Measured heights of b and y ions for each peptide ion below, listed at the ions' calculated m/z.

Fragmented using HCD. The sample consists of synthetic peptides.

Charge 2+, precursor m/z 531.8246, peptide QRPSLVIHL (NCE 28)
132.102	3	y_1
269.161	50	y_2
285.167	5	b_2
341.206	2	b_6(2+)
382.245	7	y_3
389.745	1	y_7(2+)
397.748	3	b_7(2+)
466.277	45	b_8(2+)
481.313	1	y_4
582.336	5	b_5
681.404	27	b_6
778.482	6	y_7
794.488	100	b_7
931.547	1	b_8

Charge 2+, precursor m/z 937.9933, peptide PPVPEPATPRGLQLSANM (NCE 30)
195.113	28	b_2
264.101	7	y_2
294.181	82	b_3
391.234	7	b_4
422.170	2	y_4
520.277	27	b_5
670.870	3	b_13(2+)
678.359	12	y_13(2+)
688.366	3	b_7
770.928	3	b_15(2+)
789.414	3	b_8
791.406	15	y_15(2+)
806.446	4	b_16(2+)
863.468	8	b_17(2+)
1086.572	11	y_10
1187.620	5	y_11
1355.710	56	y_13
1484.753	6	y_14
1581.805	100	y_15
1680.874	11	y_16
1777.927	4	y_17

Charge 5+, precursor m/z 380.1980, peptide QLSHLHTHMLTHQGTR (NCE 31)
175.119	40	y_1
231.127	3	y_4(2+)
276.167	16	y_2
299.656	48	y_5(2+)
333.188	98	y_3
350.180	30	y_6(2+)
360.850	4	y_9(3+)
394.533	3	y_10(3+)
406.722	16	y_7(2+)
440.219	5	y_11(3+)
461.247	100	y_4
466.241	5	b_4
472.243	31	y_8(2+)
477.914	11	y_12(3+)
523.600	3	y_13(3+)
540.772	13	y_9(2+)
541.272	14	b_14(3+)
591.296	17	y_10(2+)
598.306	32	y_5
699.353	46	y_6
716.367	4	y_12(2+)
716.384	4	b_6
812.437	19	y_7
943.478	12	y_8
1181.584	4	y_10

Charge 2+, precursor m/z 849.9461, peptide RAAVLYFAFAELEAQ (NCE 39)
147.076	81	y_1
218.114	50	y_2
228.146	1	b_2
299.183	4	b_3
347.156	2	y_3
398.251	9	b_4
411.237	30	b_7(2+)
446.756	37	b_8(2+)
460.240	2	y_4
511.335	20	b_5
520.290	7	b_9(2+)
555.808	3	b_10(2+)
674.398	44	b_6
741.393	1	b_13(2+)
821.467	37	b_7
892.504	100	b_8
1039.572	29	b_9
1110.609	20	b_10
1239.652	76	b_11
1352.736	6	b_12
1481.779	20	b_13

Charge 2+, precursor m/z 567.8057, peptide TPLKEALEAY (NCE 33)
182.081	100	y_1
199.108	9	b_2
253.118	41	y_2
312.192	4	b_3
377.229	5	b_7(2+)
382.161	1	y_3
440.287	5	b_4
441.750	9	b_8(2+)
468.755	2	y_8(2+)
477.269	5	b_9(2+)
517.282	6	y_9(2+)
569.329	6	b_5
640.366	19	b_6
753.451	23	b_7
823.420	6	y_7
882.493	34	b_8
936.504	6	y_8
953.530	18	b_9

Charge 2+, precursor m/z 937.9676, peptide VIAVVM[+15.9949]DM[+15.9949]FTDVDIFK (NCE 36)
147.113	17	y_1
213.160	78	b_2
284.197	100	b_3
294.181	28	y_2
383.265	23	b_4
407.265	15	y_3
522.292	18	y_4
621.361	14	y_5
736.388	7	y_6
837.435	7	y_7
984.504	15	y_8
1246.566	7	y_10

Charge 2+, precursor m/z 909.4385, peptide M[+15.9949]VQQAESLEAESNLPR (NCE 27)
175.119	6	y_1
247.111	43	b_2
272.172	71	y_2
375.170	70	b_3
385.256	17	y_3
499.299	11	y_4
503.228	36	b_4
574.265	40	b_5
586.331	48	y_5
703.308	22	b_6
715.373	34	y_6
722.357	1	y_13(2+)
786.410	76	y_7
790.340	9	b_7
903.424	8	b_8
915.453	81	y_8
1028.537	41	y_9
1032.467	8	b_9
1103.504	5	b_10
1115.569	100	y_10
1232.546	4	b_11
1244.612	96	y_11
1315.649	90	y_12
1433.621	2	b_13
1443.707	61	y_13
1546.705	6	b_14
1571.766	21	y_14
1670.834	2	y_15